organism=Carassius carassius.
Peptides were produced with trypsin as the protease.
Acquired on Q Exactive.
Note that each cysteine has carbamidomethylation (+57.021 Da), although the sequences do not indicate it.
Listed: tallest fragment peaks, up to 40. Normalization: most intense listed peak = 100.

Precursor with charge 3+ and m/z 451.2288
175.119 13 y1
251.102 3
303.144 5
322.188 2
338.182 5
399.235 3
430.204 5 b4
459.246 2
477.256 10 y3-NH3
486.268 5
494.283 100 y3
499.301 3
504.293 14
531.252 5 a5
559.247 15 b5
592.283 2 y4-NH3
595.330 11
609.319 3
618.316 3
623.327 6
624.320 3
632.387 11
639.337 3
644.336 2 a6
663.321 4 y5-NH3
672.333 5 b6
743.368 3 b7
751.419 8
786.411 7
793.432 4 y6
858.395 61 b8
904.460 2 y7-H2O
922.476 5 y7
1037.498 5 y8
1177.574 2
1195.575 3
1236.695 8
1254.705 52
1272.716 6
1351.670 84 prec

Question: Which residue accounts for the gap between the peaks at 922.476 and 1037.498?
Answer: The gap amounts to 115.022; the matching residue is aspartate (D) at residue mass 115.027.

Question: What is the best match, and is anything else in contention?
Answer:
1. SARDEIADYRR | 99%

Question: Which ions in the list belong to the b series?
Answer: b4, b5, b6, b7 and b8.

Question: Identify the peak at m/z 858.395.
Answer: The ion observed at m/z 858.395 is b8. It represents the first 8 residues (SARDEIAD), charge 1+.